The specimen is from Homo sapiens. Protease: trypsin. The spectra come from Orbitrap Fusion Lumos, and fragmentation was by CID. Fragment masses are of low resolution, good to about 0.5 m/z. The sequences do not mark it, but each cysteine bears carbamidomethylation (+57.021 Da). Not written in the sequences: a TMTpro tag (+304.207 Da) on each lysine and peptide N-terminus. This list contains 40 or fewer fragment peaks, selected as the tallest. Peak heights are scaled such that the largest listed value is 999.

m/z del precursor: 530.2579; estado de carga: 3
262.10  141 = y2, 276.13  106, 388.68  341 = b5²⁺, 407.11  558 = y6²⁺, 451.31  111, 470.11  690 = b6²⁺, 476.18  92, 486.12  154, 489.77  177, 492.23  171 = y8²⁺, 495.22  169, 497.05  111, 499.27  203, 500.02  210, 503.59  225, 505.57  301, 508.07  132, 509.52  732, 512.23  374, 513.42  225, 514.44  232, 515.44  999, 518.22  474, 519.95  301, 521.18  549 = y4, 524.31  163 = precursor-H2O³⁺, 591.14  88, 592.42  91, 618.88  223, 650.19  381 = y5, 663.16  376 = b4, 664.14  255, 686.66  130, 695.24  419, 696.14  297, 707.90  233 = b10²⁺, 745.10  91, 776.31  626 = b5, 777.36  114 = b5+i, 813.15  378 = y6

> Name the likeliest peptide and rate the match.
DDAGLYECVSR
Assignment confidence: 99%

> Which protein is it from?
Obscurin (OBSCN, Q5VST9), residues 771 to 781.

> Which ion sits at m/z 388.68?
m/z 388.68 is due to b5²⁺, that is, the first 5 residues (DDAGL), charge 2+.

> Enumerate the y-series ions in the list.
y2, y4, y5, y6 and y8.

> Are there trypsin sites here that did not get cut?
Zero missed sites.